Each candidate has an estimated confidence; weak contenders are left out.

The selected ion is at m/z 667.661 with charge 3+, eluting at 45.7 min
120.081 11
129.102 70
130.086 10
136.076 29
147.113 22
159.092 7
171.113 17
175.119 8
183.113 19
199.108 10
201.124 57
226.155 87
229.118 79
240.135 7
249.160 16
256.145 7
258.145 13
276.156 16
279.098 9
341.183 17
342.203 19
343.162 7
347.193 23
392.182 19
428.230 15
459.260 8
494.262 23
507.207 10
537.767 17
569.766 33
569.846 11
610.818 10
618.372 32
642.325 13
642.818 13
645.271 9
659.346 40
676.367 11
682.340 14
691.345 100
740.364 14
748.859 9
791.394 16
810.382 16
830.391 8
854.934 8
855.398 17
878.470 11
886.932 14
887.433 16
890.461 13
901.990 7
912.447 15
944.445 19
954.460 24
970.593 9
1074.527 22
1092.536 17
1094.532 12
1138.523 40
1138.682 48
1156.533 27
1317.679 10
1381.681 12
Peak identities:
120.081  immonium F
129.102  y(1)-H2O
130.086  y(1)-NH3
136.076  immonium Y
147.113  y(1)
159.092  immonium W
201.124  a(2)
226.155  internal PK
229.118  b(2)
258.145  y(2)-H2O
276.156  y(2)
279.098  internal YD
341.183  internal DPK
342.203  b(3)
347.193  y(3)
392.182  internal DLY
428.230  internal PKW[+15.9949]
494.262  y(4)
507.207  internal DLYD
569.766  y(9)-H2O²⁺
610.818  y(10)-CH4SO²⁺
642.325  internal PKW[+15.9949]VD
642.818  y(10)²⁺
659.346  y(11)-CH4SO²⁺
676.367  y(6)-CH4SO
682.340  y(11)-H2O²⁺
691.345  y(11)²⁺
740.364  y(6)
748.859  y(12)²⁺
791.394  y(7)-CH4SO
830.391  y(13)²⁺
854.934  y(14)-CH4SO²⁺
855.398  y(7)
886.932  y(14)²⁺
887.433  y(14)²⁺+i
890.461  y(8)-CH4SO
912.447  y(15)-CH4SO²⁺
944.445  y(15)²⁺
954.460  y(8)
1092.536  y(9)-CH4SO
1138.523  y(9)-H2O
1156.533  y(9)
1317.679  y(11)-CH4SO
1381.681  y(11)
Peptide call: IDLYDPKW[+15.9949]VDM[+15.9949]VFAEK (90%)
PTMs: oxidation on W8 and oxidation on M11
Share of listed intensity explained: 78%
Cleavages seen: 14 of 15
Residues the ladder does not order: M11-V12

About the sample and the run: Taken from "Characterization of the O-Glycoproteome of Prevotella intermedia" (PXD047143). Sample origin: Prevotella intermedia ATCC 25611 = DSM 20706. Conditions of this sample: strain: ATCC 25611. The digesting enzyme was trypsin. Instrument = Orbitrap Fusion Lumos.